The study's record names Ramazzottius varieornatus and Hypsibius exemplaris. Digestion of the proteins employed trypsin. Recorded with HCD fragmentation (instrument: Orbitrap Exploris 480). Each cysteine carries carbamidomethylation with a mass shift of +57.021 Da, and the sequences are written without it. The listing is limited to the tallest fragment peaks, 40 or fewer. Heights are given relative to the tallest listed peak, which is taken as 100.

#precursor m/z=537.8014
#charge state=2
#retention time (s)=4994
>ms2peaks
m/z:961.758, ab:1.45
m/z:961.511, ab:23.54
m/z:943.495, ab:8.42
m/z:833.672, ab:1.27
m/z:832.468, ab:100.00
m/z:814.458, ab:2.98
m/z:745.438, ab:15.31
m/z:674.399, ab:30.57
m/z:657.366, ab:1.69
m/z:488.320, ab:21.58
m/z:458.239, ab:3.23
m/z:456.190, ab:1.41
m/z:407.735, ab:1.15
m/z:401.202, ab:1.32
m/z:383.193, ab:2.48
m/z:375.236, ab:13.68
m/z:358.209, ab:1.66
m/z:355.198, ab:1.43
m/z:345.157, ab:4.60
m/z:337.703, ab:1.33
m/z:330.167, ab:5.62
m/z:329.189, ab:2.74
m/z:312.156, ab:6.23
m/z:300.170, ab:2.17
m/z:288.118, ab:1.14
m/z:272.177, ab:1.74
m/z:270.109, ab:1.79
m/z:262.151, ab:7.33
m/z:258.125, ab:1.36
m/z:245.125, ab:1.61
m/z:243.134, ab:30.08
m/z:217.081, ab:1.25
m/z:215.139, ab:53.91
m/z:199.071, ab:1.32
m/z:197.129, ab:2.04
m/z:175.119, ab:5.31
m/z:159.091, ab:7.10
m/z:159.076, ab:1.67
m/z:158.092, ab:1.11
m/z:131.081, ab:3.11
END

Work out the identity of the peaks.
175.119,y1
262.151,y2
375.236,y3
488.320,y4
674.399,y5
337.703,y5^2
745.438,y6
832.468,y7
961.511,y8
243.134,b2
330.167,b3
401.202,b4
158.092,y1-17
245.125,y2-17
358.209,y3-17
657.366,y5-17
329.189,y5-17^2
814.458,y7-18
407.735,y7-18^2
943.495,y8-18
312.156,b3-18
383.193,b4-18
215.139,a2
131.081,internal-SA-28
159.076,internal-SA
199.071,internal-ES-18
217.081,internal-ES
258.125,internal-AW
270.109,internal-ESA-18
272.177,internal-WL-28
288.118,internal-ESA
300.170,internal-WL
345.157,internal-SAW
458.239,internal-SAWL
159.091,W immonium

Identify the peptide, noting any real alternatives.
LESAWLLSR (99%)

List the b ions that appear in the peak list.
b2, b3 and b4.

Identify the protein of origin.
Apolipoprotein D (RvY_00321-1, A0A1D1UJR8, Ramazzottius varieornatus), residues 149 to 157.